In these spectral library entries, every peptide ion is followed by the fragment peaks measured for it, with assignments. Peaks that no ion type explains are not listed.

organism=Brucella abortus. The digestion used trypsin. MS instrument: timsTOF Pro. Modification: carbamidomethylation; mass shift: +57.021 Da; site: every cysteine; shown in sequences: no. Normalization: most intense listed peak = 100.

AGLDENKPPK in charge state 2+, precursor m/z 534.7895
[
341.2148 -- 22 y3+
357.1764 -- 5 b4+
415.1815 -- 5 GLDE internal
468.2034 -- 4 b5-H2O+
526.2725 -- 2 parent-NH3++
710.3535 -- 5 b7-H2O+
712.3956 -- 9 y6+
808.3946 -- 3 b8-NH3+
825.4122 -- 2 b8+
827.4326 -- 25 y7+
997.5301 -- 17 y9+
1068.5680 -- 100 parent+
]
ID confidence: 0.99

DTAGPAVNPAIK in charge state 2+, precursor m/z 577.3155
[
260.1963 -- 5 y2+
270.1121 -- 8 b3-H2O+
428.2910 -- 8 y4+
542.3270 -- 18 y5+
641.4064 -- 11 y6+
712.4260 -- 16 y7+
726.3555 -- 6 b8+
792.4724 -- 6 y8-NH3+
809.4921 -- 70 y8+
866.5064 -- 100 y9+
937.5468 -- 22 y10+
]
ID confidence: 0.99

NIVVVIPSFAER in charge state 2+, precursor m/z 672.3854
[
228.1353 -- 5 b2+
304.1659 -- 5 y2+
327.2026 -- 41 b3+
409.2498 -- 8 b4-NH3+
426.2718 -- 48 b4+
497.3434 -- 6 a5+
525.3358 -- 7 b5+
688.3395 -- 8 y6-H2O+
706.3552 -- 100 y6+
802.4042 -- 6 y7-NH3+
819.4406 -- 55 y7+
918.5074 -- 57 y8+
1017.5754 -- 85 y9+
]
ID confidence: 0.99

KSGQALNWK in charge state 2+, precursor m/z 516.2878
[
316.1644 -- 3 y2-NH3+
333.1913 -- 15 y2+
384.1870 -- 6 b4-NH3+
429.2266 -- 4 y3-H2O+
430.2064 -- 12 y3-NH3+
447.2355 -- 18 y3+
455.2236 -- 3 b5-NH3+
557.3412 -- 4 a6+
560.3217 -- 10 y4+
568.3066 -- 3 b6-NH3+
585.3393 -- 9 b6+
631.3563 -- 18 y5+
682.3520 -- 10 b7-NH3+
699.3784 -- 21 b7+
816.4354 -- 25 y7+
885.4569 -- 10 b8+
903.4713 -- 10 y8+
1031.5634 -- 100 parent+
]
ID confidence: 0.99

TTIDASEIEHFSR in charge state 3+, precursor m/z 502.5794
[
300.1525 -- 19 IDA internal
338.1659 -- 16 y5++
394.7060 -- 27 y6++
409.2156 -- 36 y3+
538.2554 -- 21 y9++
546.2739 -- 70 y4+
586.7760 -- 25 y10-H2O++
595.7744 -- 83 y10++
652.3127 -- 26 y11++
652.8184 -- 33 y11++ M+1
675.3209 -- 100 y5+
700.3148 -- 17 b7-H2O+
788.3988 -- 46 y6+
1004.4899 -- 69 y8+
1075.5159 -- 21 y9+
]
ID confidence: 0.99

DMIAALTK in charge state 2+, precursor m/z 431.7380
[
219.0807 -- 8 a2+
231.1325 -- 9 y2-NH3+
248.1604 -- 39 y2+
361.2444 -- 12 y3+
503.3176 -- 66 y5+
616.4033 -- 100 y6+
]
ID confidence: 0.98